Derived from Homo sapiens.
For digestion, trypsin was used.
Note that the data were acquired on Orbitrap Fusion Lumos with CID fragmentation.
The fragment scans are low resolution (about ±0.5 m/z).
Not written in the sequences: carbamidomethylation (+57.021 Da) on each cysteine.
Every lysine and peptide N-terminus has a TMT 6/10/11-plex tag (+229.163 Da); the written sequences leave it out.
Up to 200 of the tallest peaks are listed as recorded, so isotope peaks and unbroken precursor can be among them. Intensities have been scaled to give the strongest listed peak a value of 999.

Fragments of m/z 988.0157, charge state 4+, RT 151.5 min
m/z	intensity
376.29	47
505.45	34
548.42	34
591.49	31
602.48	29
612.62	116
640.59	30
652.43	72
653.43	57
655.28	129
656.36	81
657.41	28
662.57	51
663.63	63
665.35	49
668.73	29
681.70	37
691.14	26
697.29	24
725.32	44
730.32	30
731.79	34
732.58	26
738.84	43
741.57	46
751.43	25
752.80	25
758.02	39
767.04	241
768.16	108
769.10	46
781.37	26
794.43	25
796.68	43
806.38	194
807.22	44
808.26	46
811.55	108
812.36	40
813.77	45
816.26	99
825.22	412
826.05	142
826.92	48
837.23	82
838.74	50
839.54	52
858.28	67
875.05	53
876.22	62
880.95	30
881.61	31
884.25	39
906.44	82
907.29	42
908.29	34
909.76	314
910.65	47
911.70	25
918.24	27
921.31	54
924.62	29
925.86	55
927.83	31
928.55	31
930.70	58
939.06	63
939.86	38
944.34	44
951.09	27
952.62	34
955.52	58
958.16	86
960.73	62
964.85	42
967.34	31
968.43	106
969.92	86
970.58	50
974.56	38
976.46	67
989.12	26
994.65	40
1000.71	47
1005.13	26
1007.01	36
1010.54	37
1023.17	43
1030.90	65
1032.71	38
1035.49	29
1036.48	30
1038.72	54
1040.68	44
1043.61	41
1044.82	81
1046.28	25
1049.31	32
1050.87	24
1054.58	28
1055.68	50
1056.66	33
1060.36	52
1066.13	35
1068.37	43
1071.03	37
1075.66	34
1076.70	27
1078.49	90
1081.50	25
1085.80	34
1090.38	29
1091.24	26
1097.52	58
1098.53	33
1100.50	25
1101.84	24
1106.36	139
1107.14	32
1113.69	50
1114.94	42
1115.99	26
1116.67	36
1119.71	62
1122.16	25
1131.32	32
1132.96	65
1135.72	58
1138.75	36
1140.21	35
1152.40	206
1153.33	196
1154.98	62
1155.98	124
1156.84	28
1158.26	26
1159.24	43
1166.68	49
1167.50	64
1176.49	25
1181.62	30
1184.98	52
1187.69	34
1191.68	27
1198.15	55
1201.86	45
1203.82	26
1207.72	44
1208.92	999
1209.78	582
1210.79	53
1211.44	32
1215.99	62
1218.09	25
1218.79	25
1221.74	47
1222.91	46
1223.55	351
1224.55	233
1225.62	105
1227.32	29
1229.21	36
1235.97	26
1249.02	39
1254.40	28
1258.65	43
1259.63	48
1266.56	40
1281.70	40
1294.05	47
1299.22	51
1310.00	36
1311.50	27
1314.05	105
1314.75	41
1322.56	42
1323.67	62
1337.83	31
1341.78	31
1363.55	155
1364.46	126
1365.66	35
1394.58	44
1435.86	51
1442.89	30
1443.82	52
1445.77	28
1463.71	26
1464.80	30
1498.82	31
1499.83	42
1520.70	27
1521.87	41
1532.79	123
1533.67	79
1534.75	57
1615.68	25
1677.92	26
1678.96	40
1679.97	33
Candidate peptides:
  ELAPQFHIPWSIPLEAEDIPIVPTTSGTMMELR as its M+1 isotope (low, 55%)
  ELAPQ(+0.98)FHIPWSIPLEAEDIPIVPTTSGTMMELR (very low, 20%)
  something unlisted (very low, 25%)
Neutral mass: 3948.034 Da (M+1 peak)
Identified fragments (first sequence): 612.62 = y11^2; 767.04 = y14^2; 825.22 = b12^2; 837.23 = y7; 906.44 = y8-H2O; 907.29 = y8-H2O+i; 1152.40 = b18^2; 1208.92 = b19^2; 1223.55 = y11; 1224.55 = y11+i; 1314.05 = b21^2; 1322.56 = y12; 1363.55 = b22^2; 1532.79 = y14; 1533.67 = y14+i